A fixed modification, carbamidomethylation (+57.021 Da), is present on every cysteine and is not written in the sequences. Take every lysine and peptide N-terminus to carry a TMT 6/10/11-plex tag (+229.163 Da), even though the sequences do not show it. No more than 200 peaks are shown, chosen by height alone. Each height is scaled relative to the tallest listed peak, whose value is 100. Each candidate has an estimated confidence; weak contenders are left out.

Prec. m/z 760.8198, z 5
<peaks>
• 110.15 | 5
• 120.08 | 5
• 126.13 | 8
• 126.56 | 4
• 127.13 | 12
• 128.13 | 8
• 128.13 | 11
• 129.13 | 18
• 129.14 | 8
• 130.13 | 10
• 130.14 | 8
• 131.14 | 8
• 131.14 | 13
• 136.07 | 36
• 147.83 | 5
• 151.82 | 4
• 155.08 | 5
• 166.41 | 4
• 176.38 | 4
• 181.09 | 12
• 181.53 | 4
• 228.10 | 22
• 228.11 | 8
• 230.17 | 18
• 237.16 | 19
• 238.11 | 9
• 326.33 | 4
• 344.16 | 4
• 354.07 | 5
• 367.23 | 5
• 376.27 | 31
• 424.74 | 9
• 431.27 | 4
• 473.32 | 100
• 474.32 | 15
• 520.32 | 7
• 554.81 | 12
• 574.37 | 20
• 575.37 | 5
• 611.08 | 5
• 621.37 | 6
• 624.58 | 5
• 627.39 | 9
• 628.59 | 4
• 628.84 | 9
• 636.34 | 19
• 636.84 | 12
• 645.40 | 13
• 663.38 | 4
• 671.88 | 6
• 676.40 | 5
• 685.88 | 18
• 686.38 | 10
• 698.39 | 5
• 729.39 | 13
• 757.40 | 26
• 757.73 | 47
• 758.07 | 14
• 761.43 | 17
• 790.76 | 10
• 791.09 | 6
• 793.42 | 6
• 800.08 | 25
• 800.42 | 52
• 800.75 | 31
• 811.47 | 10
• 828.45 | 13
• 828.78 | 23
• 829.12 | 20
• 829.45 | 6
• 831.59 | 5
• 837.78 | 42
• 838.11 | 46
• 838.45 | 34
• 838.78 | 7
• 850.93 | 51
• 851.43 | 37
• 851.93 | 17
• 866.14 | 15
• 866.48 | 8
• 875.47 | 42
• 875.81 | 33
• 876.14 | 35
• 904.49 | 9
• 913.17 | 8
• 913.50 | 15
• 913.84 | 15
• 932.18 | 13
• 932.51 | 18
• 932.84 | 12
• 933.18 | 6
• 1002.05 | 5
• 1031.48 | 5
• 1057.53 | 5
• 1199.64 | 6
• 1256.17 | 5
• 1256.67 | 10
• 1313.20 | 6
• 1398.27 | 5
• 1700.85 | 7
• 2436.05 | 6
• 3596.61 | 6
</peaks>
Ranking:
#1 AYLRDFIYVSQDPKDQLLLGPTYATPK | very high
Mods: only the fixed ones
Molecular formula: C169[13C]12H282N37[15N]3O48
Calculated mass: 3799.1169 Da
Share of listed intensity explained: 78%
Backbone bonds with an ion: 18 of 26
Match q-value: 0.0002
Protein: Trifunctional enzyme subunit beta, mitochondrial (Hadhb, Q99JY0)
Residues: 336-362
Organism: Mus musculus
Precursor neutral mass: 3799.063 Da
Order not shown by the fragments: A1-R4, F6-I7, P13-D15, P21-Y23
Annotation: Imm-F 120.08, reporter ion 126.13, reporter ion 127.13, reporter ion 128.13, reporter ion 128.13, reporter ion 129.13, reporter ion 129.14, reporter ion 130.13, reporter ion 130.14, reporter ion 131.14, reporter ion 131.14, Imm-Y 136.07, int(GP) 155.08, intact tag 230.17, y(2)^2+ 237.16, b(4)^2+ 367.23, y(1) 376.27, b(5)^2+ 424.74, y(2) 473.32, y(2) iso1 474.32, b(7)^2+ 554.81, y(3) 574.37, y(3) iso1 575.37, y(4)-H2O 627.39, b(8)^2+ 636.34, b(8)^2+ iso1 636.84, y(4) 645.40, b(9)^2+ 685.88, b(9)^2+ iso1 686.38, int(QDPK) 698.39, b(10)^2+ 729.39, b(15)^3+ 757.40, b(15)^3+ iso1 757.73, b(15)^3+ iso2 758.07, b(11)^2+ 793.42, b(16)^3+ 800.08, b(16)^3+ iso1 800.42, b(16)^3+ iso2 800.75, int(PKDQL) 811.47, b(17)^3+ 837.78, b(17)^3+ iso1 838.11, b(17)^3+ iso2 838.45, b(17)^3+ iso3 838.78, b(12)^2+ 850.93, b(12)^2+ iso1 851.43, b(12)^2+ iso2 851.93, b(18)^3+ 875.47, b(18)^3+ iso1 875.81, b(18)^3+ iso2 876.14, b(19)^3+ 913.17, b(19)^3+ iso1 913.50, b(19)^3+ iso2 913.84, b(20)^3+ 932.18, b(20)^3+ iso1 932.51, b(20)^3+ iso2 932.84, b(20)^3+ iso3 933.18, b(16)^2+ 1199.64, b(17)^2+ 1256.17, b(17)^2+ iso1 1256.67, b(12) 1700.85

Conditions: The sample derives from Mus musculus. Protein digestion was performed with trypsin. Mass spectrometer: Orbitrap Exploris 240. Fragmentation method: HCD.